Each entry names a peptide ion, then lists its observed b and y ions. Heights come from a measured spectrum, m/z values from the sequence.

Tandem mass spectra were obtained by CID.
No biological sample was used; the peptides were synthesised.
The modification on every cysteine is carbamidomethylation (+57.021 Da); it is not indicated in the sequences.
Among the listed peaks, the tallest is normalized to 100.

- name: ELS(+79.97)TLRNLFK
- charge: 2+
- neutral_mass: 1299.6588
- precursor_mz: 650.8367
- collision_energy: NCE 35
243.134; 17 b2
294.181; 46 y2
339.208; 2 y5(2+)
390.686; 24 b6(2+)
395.750; 10 y6(2+)
407.265; 20 y3
410.132; 6 b3
446.274; 100 y7(2+)
447.708; 3 b7(2+)
504.250; 10 b8(2+)
511.180; 4 b4
521.308; 77 y4
529.773; 94 y8(2+)
577.784; 9 b9(2+)
586.315; 36 y9(2+)
624.264; 17 b5
677.409; 19 y5
780.365; 11 b6
790.493; 12 y6
891.541; 33 y7
894.408; 8 b7
1007.492; 3 b8
1058.539; 10 y8
1154.561; 15 b9

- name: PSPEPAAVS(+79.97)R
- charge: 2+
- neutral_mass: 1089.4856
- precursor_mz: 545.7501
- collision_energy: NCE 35
175.119; 2 y1
185.092; 4 b2
342.117; 13 y2
405.181; 25 y7(2+)
411.187; 5 b4
441.186; 2 y3
453.708; 22 y8(2+)
497.224; 100 y9(2+)
512.223; 2 y4
583.260; 2 y5
650.314; 3 b7
680.313; 5 y6
809.355; 3 y7
906.408; 6 y8

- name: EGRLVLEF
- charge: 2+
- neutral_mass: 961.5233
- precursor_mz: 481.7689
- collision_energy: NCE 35
166.086; 90 y1
187.071; 3 b2
228.632; 3 b4(2+)
278.166; 8 b5(2+)
295.129; 25 y2
334.708; 7 b6(2+)
343.172; 9 b3
388.737; 4 y6(2+)
399.229; 78 b7(2+)
408.213; 34 y3
417.248; 9 y7(2+)
456.257; 6 b4
507.281; 2 y4
555.325; 25 b5
620.365; 2 y5
668.409; 42 b6
776.466; 2 y6
797.452; 100 b7

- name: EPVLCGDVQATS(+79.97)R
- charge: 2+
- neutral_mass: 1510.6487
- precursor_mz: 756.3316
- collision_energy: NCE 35
227.103; 5 b2
326.171; 6 b3
342.117; 17 y2
371.168; 4 y6(2+)
428.682; 7 y7(2+)
439.255; 23 b4
443.165; 17 y3
457.192; 11 y8(2+)
514.202; 44 y4
537.208; 19 y9(2+)
593.750; 57 y10(2+)
599.286; 24 b5
642.261; 18 y5
643.284; 49 y11(2+)
656.307; 35 b6
741.329; 24 y6
771.334; 9 b7
856.356; 14 y7
870.403; 10 b8
913.378; 100 y8
998.461; 2 b9
1069.498; 9 b10
1073.408; 36 y9
1170.546; 6 b11
1186.492; 10 y10
1285.561; 4 y11
1337.544; 5 b12
1382.613; 3 y12

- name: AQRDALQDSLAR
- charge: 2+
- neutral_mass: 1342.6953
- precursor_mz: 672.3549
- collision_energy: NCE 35
200.103; 1 b2
246.156; 1 y2
356.204; 3 b3
359.240; 2 y3
437.243; 3 y8(2+)
446.272; 100 y4
471.231; 18 b4
493.239; 3 b9(2+)
542.268; 3 b5
561.299; 8 y5
572.807; 4 y10(2+)
585.299; 1 b11(2+)
636.836; 3 y11(2+)
655.352; 18 b6
689.358; 7 y6
783.411; 7 b7
802.442; 8 y7
873.479; 26 y8
898.438; 94 b8
985.470; 4 b9
988.506; 14 y9
1098.554; 4 b10
1169.591; 12 b11